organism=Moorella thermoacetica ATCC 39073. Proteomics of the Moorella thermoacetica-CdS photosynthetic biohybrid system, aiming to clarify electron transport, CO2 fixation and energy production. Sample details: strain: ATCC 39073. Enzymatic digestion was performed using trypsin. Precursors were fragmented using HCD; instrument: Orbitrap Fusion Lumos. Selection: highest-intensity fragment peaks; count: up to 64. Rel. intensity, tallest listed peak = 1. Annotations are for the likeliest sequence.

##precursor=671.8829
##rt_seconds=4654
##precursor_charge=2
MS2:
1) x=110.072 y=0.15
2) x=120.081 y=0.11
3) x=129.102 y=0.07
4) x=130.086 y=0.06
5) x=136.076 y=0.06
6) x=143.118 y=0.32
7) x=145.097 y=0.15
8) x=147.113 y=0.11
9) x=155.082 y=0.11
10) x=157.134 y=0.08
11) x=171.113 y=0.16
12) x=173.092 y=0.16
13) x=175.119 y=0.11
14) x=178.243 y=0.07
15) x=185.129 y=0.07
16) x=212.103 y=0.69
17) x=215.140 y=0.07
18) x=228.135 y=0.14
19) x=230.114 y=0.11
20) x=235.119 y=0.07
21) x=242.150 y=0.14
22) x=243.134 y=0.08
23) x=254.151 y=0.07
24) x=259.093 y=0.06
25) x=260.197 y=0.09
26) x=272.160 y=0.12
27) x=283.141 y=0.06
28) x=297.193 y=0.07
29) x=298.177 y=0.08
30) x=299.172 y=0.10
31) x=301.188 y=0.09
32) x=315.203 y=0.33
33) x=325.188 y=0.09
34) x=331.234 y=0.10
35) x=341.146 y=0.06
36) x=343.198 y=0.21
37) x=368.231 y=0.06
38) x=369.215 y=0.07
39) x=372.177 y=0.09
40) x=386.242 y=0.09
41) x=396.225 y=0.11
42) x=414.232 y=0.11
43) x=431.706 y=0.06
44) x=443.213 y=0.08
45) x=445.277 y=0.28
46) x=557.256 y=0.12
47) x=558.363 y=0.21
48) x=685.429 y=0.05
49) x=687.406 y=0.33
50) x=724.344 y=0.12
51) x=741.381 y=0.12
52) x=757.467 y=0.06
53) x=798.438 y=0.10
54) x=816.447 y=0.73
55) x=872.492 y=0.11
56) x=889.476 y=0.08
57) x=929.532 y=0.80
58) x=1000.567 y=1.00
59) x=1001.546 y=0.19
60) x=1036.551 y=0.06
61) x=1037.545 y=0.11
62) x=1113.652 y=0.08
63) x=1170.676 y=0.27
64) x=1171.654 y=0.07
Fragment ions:
147.11: y1+ +K
260.20: y2+ +L
331.23: y3+ +A
445.28: y4+ +N
558.36: y5+ +I
687.41: y6+ +E
816.45: y7+ +E
929.53: y8+ +L
1000.57: y9+ +A
1113.65: y10+ +L
1170.68: y11+ +G
173.09: b2+ +AT
230.11: b3+ +G
343.20: b4+ +L
414.23: b5+ +A
129.10: y1-H2O+
130.09: y1-NH3+
798.44: y7-H2O+
155.08: b2-H2O+
212.10: b3-H2O+
325.19: b4-H2O+
396.23: b5-H2O+
145.10: a2+
315.20: a4+
386.24: a5+
143.12: int GL-CO
157.13: int LA-CO
171.11: int GL
185.13: int LA
215.14: int LE-CO
228.14: int IN
242.15: int GLA
243.13: int LE
254.15: int TGL-H2O
259.09: int EE
272.16: int TGL
299.17: int INA
372.18: int LEE
443.21: int ALEE
Best hit: ATGLALEEINALK
Match confidence: confident
Precursor mass error: +0.6 ppm; Backbone bonds with an ion: 11 of 12; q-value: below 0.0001; Precursor neutral mass: 1341.751 Da; Order not shown by the fragments: A1-T2